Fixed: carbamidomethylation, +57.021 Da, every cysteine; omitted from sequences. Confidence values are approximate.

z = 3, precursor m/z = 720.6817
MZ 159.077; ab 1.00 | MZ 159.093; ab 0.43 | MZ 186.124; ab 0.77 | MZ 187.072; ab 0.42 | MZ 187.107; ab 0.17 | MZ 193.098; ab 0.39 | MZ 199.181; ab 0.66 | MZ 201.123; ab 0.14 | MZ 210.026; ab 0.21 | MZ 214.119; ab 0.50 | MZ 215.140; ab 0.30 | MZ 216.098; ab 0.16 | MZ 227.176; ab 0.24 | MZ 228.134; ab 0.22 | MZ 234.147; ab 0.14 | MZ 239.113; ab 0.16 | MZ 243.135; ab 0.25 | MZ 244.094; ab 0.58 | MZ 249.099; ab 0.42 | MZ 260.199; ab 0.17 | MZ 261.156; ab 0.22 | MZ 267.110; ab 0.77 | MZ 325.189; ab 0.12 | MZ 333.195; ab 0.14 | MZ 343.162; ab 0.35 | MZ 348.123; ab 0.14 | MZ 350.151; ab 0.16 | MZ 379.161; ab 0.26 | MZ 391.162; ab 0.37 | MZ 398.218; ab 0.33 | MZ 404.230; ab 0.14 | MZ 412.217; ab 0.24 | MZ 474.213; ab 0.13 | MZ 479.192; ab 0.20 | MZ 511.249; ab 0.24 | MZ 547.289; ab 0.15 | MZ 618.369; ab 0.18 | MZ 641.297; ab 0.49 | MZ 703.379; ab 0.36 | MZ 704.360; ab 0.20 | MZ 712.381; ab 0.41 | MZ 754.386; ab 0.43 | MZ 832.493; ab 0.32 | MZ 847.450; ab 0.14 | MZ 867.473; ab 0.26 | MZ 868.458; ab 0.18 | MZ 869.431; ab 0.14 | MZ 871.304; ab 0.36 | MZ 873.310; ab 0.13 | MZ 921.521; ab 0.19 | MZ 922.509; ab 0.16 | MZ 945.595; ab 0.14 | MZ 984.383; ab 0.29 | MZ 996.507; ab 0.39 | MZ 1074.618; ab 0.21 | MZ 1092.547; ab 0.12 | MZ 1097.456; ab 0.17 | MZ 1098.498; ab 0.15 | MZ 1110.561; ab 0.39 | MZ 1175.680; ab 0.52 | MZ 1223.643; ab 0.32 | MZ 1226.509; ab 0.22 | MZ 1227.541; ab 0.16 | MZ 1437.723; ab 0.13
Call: N[Deamidated]AGYNTTDVLNELINEHNK
Posterior probability: 95%
Not ruled out: none close
Modified residues: deamidation on N1
Formula: C91H142N26O35
Theoretical neutral mass: 2159.0131 Da
Precursor mass error: +4.7 ppm
Explained intensity: 30%
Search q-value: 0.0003
Peak annotations: {"a2": 159.077, "b2": 187.072, "a3": 216.098, "b3": 244.094, "y2": 261.156, "YNT internal": 379.161, "y3": 398.218, "y5": 641.297, "y6": 754.386, "y7": 867.473, "y8": 996.507, "y9-H2O": 1092.547, "y9": 1110.561, "y10": 1223.643, "y12": 1437.723}

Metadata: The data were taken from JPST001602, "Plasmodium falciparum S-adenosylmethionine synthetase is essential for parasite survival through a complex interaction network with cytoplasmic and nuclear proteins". Experimental condition: organism: Plasmodium falciparum; strain: NF54; extract: streptavidin pull-down of biotinylated proteins; method: nanoLC-MS/MS Orbitrap Exploris 480 DDA positive mode. Proteins were proteolysed with trypsin. How were the ions fragmented? By HCD.